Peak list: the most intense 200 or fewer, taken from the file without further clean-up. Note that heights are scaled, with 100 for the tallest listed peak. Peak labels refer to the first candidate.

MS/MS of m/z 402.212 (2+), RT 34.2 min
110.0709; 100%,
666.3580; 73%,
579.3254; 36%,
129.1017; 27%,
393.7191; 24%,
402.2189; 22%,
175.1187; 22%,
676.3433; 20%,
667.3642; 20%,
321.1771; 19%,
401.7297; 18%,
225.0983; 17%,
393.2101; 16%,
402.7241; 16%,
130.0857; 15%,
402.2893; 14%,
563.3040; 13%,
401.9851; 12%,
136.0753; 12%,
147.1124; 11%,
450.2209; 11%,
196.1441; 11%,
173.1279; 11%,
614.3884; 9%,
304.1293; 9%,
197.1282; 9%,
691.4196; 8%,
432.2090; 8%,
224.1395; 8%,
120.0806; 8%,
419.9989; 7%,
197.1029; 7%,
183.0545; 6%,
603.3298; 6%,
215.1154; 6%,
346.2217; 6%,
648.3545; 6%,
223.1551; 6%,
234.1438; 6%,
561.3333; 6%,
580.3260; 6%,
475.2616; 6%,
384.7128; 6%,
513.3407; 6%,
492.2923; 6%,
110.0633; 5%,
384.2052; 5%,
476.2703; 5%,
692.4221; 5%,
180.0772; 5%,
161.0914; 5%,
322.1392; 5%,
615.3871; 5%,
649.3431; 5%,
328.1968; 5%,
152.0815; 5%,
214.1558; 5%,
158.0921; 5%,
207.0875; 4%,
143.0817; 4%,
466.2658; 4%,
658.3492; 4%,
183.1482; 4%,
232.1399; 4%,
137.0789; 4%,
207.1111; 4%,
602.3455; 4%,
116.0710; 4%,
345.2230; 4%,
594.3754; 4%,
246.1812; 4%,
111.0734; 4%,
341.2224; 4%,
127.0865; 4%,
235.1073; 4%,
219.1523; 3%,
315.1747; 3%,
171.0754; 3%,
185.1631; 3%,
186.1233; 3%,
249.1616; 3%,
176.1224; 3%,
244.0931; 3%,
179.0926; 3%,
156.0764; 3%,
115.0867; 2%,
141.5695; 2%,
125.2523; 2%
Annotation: y1+ +R = 175.1187; y2+ +G = 232.1399; y3+ +I = 345.2230; y4+ +F = 492.2923; y5+ +S = 579.3254; y6+ +S = 666.3580; b2+ +HS = 225.0983; y1-NH3+ = 158.0921; y2-NH3+ = 215.1154; y3-NH3+ = 328.1968; y4-NH3+ = 475.2616; b2-H2O+ = 207.0875; a2+ = 197.1029; precursor-H2O++ = 393.2101; internal-SF-CO = 207.1111; internal-SF = 235.1073; internal-SSF-H2O = 304.1293; internal-SSF = 322.1392; imm(H) = 110.0709; imm(F) = 120.0806; imm(H) iso1 = 111.0734; y1+ iso1 = 176.1224; y5+ iso1 = 580.3260; y6+ iso1 = 667.3642
Likeliest peptide: HSSFIGR
Certainty: confident, 99%
Mods: none
Formula: C35H54N12O10
Calculated mass: 802.4086 Da
Backbone bonds with an ion: 6 of 6
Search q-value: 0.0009
Precursor neutral mass: 802.409 Da
Specificity: one end was not made by the enzyme

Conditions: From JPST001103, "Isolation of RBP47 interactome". Source species: Arabidopsis thaliana. Recorded for this sample: material: leaf; extract: anti-GFP immunoprecipitate, on-bead tryptic digest. Proteins were cut into peptides with trypsin. Mass spectrometer used: LTQ Orbitrap.